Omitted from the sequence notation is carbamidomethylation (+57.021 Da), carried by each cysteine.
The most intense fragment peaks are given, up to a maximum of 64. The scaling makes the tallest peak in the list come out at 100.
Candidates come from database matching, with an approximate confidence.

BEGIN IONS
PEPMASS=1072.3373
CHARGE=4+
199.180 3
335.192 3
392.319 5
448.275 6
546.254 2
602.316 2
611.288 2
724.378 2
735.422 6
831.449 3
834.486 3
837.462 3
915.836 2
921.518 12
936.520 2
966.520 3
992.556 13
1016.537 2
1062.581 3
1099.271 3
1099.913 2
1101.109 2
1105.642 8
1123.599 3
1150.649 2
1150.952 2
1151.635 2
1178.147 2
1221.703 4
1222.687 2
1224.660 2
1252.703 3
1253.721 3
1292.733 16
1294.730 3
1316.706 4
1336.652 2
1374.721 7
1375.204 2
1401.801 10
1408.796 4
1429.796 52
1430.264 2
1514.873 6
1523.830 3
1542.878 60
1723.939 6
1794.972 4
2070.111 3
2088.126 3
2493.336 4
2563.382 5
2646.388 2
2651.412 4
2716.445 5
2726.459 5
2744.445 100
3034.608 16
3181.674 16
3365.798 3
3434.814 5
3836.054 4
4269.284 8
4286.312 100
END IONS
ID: LLSHCLLVTLAAHLPAEFTPAVHASLDK(fo)FLASVSTVLTSK, very likely
Modified residues: formylation on K28; Formula: C196H317N49O56S; Calculated mass: 4285.3185 Da; Mass error: +0.4 ppm; Intensity explained: 88%; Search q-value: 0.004; Protein's organism: Homo sapiens
Marked peaks: 4286.312 -> precursor, 2744.445 -> y26, 1542.878 -> b14, 1429.796 -> b13, 1292.733 -> b12, 3181.674 -> b29, 3034.608 -> b28, 992.556 -> y10, 921.518 -> y9, 1401.801 -> a13, 1105.642 -> y11, 1723.939 -> y16, 735.422 -> y7, 448.275 -> y4, 1514.873 -> a14, 2726.459 -> y26-H2O, 2563.382 -> b24, 3434.814 -> b32-H2O, 3836.054 -> y36, 1316.706 -> b25-H2O(2+), 1408.796 -> y13, 1794.972 -> y17, 1221.703 -> b11, 3365.798 -> b31, 2088.126 -> b19, 335.192 -> y3, 1252.703 -> y12, 831.449 -> b23(3+), 199.180 -> a2, 834.486 -> y8, 2070.111 -> b19-H2O, 1523.830 -> y14, 837.462 -> b7, 966.520 -> y18(2+), 1178.147 -> b22(2+), 936.520 -> b8, 611.288 -> b5, 724.378 -> b6, 546.254 -> PAEFT internal, 1150.649 -> b10

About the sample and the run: In terms of species, the sample is from Homo sapiens. Conditions of this sample: material: kidney glomeruli (laser-microdissected, FFPE biopsy); clinical group: control (time zero kidney transplant). The proteins were cleaved with trypsin. Measured on Q Exactive.